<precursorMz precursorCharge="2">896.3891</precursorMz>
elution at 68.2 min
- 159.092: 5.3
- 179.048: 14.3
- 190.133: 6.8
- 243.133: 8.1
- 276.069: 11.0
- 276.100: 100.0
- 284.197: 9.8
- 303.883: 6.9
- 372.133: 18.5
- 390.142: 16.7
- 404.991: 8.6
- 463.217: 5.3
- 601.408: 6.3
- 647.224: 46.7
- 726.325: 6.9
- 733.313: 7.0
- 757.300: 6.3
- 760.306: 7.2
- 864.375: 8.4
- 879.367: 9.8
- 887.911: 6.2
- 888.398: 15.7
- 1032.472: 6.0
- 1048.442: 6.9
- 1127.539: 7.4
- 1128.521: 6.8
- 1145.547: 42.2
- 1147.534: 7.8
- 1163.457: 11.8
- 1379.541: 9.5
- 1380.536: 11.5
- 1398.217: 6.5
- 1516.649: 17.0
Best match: GLLESEDC(cam)KLPC(cam)NPC(cam) (confidence 99%)
Modifications: carbamidomethylation on C8, carbamidomethylation on C12 and carbamidomethylation on C15
Calculated monoisotopic mass: 1790.7637 Da
Precursor mass error: -0.1 ppm
Explained intensity: 78%
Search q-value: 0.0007
Neutral mass: 1790.764 Da
Order not shown by the fragments: G1-L3, S5-E6, P11-C12
Explained peaks: 179.048 = y1, 276.100 = y2, 390.142 = y3, 647.224 = y5, 760.306 = y6, 888.398 = y7, 1048.442 = y8, 1163.457 = y9, 1379.541 = y11, 284.197 = b3, 1032.472 = b9, 1145.547 = b10, 1516.649 = b13, 372.133 = y3-H2O, 726.325 = b7-H2O, 1127.539 = b10-H2O, 1128.521 = b10-NH3, 243.133 = LE internal, 1380.536 = y11 isotope

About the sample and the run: Recorded for this sample: strain: C57BL/6J; material: feces; treatment: 20% casein protein diet. Digestion: trypsin. Instrument: Q Exactive HF; fragmentation: HCD.